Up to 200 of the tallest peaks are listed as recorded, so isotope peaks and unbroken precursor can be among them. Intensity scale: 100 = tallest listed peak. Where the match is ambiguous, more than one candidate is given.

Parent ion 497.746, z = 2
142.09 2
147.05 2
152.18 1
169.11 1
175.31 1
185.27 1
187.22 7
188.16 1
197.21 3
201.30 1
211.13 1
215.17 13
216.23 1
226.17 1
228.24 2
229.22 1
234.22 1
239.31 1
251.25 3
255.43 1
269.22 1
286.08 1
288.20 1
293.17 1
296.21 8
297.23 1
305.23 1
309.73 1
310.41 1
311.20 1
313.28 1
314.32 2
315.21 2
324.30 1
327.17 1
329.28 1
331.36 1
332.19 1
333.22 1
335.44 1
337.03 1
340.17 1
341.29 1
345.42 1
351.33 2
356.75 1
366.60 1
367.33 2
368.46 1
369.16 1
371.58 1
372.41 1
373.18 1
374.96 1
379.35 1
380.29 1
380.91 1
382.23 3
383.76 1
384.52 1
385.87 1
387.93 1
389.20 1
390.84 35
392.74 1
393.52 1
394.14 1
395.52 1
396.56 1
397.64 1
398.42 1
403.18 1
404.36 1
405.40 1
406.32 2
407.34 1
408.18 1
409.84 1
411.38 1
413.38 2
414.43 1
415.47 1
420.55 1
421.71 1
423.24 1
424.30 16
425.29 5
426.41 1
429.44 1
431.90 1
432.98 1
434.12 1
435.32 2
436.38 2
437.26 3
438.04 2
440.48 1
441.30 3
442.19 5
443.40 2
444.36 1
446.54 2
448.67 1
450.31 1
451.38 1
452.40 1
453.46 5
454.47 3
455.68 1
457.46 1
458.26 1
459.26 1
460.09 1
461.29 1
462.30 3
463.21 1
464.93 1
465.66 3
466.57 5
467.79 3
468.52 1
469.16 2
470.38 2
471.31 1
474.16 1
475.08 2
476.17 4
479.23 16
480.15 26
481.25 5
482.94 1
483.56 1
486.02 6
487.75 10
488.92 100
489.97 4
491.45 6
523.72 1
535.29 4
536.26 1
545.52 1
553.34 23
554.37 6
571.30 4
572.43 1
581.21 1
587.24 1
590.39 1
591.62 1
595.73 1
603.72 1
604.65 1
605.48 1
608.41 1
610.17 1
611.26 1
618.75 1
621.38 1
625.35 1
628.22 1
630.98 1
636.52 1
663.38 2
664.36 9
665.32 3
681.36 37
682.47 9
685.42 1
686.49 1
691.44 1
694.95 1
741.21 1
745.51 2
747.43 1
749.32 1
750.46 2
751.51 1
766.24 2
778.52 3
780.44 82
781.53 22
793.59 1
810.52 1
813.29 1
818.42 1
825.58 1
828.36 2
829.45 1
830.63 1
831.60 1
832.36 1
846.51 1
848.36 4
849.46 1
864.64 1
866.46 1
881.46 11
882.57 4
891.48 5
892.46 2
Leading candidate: LTVQEGGM(diox)K
Estimated confidence: good
Lower-ranked matches: none close
PTMs: dioxidation on M8
Formula: C40H71N11O16S
Calculated mass: 993.4801 Da
Share of listed intensity explained: 60%
Cleavages seen: 7 of 8
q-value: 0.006
Observed mass: 993.477 Da
What each peak is: 147.05 = y1+, 187.22 = a2+, 197.21 = b2-H2O+, 215.17 = b2+, 296.21 = b3-H2O+, 314.32 = b3+, 367.33 = y3+, 368.46 = y3+ 13C, 390.84 = y7++, 424.30 = y4+ or b4-H2O+, 441.30 = y8++, 442.19 = b4+, 488.92 = precursor-H2O++, 535.29 = y5-H2O+, 536.26 = y5-H2O+ 13C, 553.34 = y5+, 571.30 = b5+, 572.43 = b5+ 13C, 663.38 = y6-H2O+, 664.36 = y6-NH3+, 665.32 = y6-NH3+ 13C, 681.36 = y6+, 682.47 = y6+ 13C, 780.44 = y7+, 781.53 = y7+ 13C, 848.36 = b8+, 849.46 = b8+ 13C, 881.46 = y8+, 882.57 = y8+ 13C

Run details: Taxon: Magallana gigas. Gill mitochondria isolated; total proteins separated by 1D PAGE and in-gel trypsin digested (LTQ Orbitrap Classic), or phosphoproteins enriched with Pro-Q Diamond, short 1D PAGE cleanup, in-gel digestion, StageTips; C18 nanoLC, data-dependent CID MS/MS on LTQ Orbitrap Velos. Protein digestion was performed with trypsin. Precursor fragmentation: CID. Fragment masses are of low resolution, good to about 0.5 m/z.